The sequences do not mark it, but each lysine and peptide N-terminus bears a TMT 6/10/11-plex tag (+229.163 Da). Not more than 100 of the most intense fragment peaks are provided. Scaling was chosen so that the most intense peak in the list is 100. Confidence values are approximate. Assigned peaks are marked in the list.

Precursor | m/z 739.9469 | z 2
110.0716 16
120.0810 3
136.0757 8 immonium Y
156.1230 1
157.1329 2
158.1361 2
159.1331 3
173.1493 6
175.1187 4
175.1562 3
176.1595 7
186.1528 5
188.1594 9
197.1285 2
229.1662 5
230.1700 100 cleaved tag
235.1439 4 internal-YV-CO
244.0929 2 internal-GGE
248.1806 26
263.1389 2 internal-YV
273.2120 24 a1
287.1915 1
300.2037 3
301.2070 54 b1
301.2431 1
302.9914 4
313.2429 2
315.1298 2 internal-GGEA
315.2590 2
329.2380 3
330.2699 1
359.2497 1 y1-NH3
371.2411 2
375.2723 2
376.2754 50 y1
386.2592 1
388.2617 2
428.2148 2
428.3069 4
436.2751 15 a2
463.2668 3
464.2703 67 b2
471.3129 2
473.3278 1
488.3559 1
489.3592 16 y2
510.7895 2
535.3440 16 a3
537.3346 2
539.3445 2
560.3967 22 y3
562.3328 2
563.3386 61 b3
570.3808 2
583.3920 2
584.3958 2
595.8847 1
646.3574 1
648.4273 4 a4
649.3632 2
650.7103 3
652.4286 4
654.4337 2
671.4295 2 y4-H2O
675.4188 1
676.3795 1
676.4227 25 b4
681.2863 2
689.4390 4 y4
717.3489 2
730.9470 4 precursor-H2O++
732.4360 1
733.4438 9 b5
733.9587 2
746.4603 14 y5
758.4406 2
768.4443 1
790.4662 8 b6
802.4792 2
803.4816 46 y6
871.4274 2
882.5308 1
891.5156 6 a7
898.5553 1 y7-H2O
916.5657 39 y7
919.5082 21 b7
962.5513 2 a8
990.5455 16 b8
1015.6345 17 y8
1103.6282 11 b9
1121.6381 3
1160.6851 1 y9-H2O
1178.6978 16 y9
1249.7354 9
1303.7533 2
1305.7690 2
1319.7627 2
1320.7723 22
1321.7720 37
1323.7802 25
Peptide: AYVLGGEALK (prob. 0.99)
Modified residues: only the fixed ones
Elemental formula: C63[13C]8H117N13[15N]2O18
Theoretical neutral mass: 1477.8910 Da
Error: -7.9 ppm
Explained intensity: 71%
Protein: Glycerol-3-phosphate phosphatase (PGP, F6ZBD7)
Position in protein: 121-130
Species: Equus caballus
Order not shown by the fragments: none

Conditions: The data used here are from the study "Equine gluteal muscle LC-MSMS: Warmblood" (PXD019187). Taxonomy: Equus caballus. Sample details: strain: Warmblood; material: gluteus medius muscle; mixed groups: myofibrillar myopathy and control horses in one TMT10 set; extract: RIPA buffer protein extract, tryptic peptides. enzyme=trypsin. Data acquired on Q Exactive HF.